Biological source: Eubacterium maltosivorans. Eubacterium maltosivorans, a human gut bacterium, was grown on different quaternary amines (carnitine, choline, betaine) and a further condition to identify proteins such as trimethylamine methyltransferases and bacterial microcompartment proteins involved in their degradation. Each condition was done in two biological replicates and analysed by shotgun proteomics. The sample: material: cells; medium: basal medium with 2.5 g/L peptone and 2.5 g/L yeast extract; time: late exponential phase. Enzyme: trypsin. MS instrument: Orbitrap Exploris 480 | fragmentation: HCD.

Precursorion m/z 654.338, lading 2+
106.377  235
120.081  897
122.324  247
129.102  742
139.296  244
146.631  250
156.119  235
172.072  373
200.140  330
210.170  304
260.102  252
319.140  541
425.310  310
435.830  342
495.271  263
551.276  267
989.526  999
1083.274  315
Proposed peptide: NGFPEVIYSPGK, probability 90%
Mods: none | Monoisotopic mass: 1306.6558 Da | Share of listed intensity explained: 57% | Backbone bonds with an ion: 3 of 11 | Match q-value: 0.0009 | Protein: Nickel pincer cofactor biosynthesis protein LarB (larB, A0A4P9C3N1) | Observed mass: 1306.661 Da | Residues the ladder does not order: N1-G2, P4-I7, Y8-K12
Ion assignments: imm. F at 120.081, y1-H2O at 129.102, b2 at 172.072, b3 at 319.140, y9++ at 495.271, y5 at 551.276, y9 at 989.526